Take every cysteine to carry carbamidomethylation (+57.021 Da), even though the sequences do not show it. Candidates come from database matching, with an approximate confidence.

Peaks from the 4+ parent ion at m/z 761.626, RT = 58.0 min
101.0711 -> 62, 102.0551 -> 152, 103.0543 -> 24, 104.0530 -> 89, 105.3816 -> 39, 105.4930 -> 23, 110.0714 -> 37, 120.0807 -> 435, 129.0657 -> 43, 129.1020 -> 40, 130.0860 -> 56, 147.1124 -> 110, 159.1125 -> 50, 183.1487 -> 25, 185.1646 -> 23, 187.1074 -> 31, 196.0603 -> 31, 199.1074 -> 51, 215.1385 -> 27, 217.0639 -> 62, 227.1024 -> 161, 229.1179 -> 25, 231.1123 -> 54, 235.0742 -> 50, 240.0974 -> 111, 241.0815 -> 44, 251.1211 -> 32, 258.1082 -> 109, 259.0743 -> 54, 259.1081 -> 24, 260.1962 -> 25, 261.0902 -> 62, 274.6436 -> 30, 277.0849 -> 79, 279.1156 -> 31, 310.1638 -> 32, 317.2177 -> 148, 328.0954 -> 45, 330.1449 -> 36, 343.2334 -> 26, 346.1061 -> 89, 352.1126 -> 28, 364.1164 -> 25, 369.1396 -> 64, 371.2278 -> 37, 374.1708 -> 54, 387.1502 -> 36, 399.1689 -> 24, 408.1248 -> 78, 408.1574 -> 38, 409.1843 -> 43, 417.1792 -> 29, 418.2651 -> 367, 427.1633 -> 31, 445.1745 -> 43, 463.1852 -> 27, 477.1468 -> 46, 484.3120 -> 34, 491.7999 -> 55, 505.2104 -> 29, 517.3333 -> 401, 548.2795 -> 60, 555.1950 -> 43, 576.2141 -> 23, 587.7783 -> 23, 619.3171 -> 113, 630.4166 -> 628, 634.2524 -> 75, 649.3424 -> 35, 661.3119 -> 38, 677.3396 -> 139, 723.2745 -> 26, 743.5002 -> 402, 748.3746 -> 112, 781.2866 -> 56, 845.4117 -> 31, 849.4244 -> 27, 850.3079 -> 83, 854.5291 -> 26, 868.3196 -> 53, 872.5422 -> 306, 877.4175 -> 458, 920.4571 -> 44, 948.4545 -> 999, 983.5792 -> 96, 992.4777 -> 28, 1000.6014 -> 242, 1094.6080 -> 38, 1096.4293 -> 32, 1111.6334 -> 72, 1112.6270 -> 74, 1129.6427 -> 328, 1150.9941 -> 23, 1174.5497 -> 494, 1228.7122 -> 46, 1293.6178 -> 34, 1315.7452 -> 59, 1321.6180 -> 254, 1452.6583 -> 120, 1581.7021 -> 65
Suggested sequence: (pyro)-QFAPIHAEAPEFMEM(ox)SVEQEILVTGIK [fairly confident]
Monoisotopic mass: 3042.4718 Da; Intensity explained: 90%; Bonds covered: 22 of 26; Order not fixed by the main ion series: Q1-F2, P4-H6, P10-E11
Peak assignments: 101.0711 Imm-Q, 102.0551 Imm-E, 104.0530 Imm-M, 110.0714 Imm-H, 120.0807 Imm-F, 129.1020 y1-H2O, 130.0860 y1-NH3, 147.1124 y1, 159.1125 y3^2+, 187.1074 internal SV, 199.1074 internal PE-CO, 217.0639 internal M(ox)S-H2O, 227.1024 internal PE, 229.1179 internal VE, 231.1123 a2, 235.0742 internal M(ox)S, 240.0974 internal EQ-H2O, 251.1211 internal FM-CO, 258.1082 internal EQ, 259.0743 internal EM(ox)-H2O, 259.1081 b2, 260.1962 y2, 261.0902 internal ME, 277.0849 internal EM(ox), 279.1156 internal FM, 317.2177 y3, 330.1449 b3, 346.1061 internal EM(ox)S-H2O, 364.1164 internal EM(ox)S, 369.1396 internal EQE-H2O, 371.2278 internal LVTG, 374.1708 internal PEF, 387.1502 internal EQE, 408.1248 internal MEM(ox), 408.1574 internal EFM, 409.1843 b4-H2O, 418.2651 y4, 463.1852 internal EM(ox)SV, 491.7999 y9-H2O^2+, 505.2104 internal PEFM, 517.3333 y5, 548.2795 internal PIHAE, 555.1950 internal FMEM(ox), 587.7783 b11^2+, 619.3171 internal PIHAEA, 630.4166 y6, 634.2524 internal PEFME, 649.3424 a6, 661.3119 b12^2+, 677.3396 b6, 743.5002 y7, 748.3746 b7, 781.2866 internal PEFMEM(ox), 849.4244 a8, 854.5291 y8-H2O, 872.5422 y8, 877.4175 b8, 920.4571 a9, 948.4545 b9, 983.5792 y9-NH3, 1000.6014 y9, 1111.6334 y10-H2O, 1112.6270 y10-NH3, 1129.6427 y10, 1150.9941 b20^2+, 1174.5497 b11, 1228.7122 y11, 1293.6178 a12, 1315.7452 y12, 1321.6180 b12, 1452.6583 b13, 1581.7021 b14

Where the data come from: The sample is from Homo sapiens. Sample details: material: right atrium biopsy; clinical group: mitral valve regurgitation; fraction: 3. Enzyme used for proteolysis: trypsin. Measured on Q Exactive (HCD).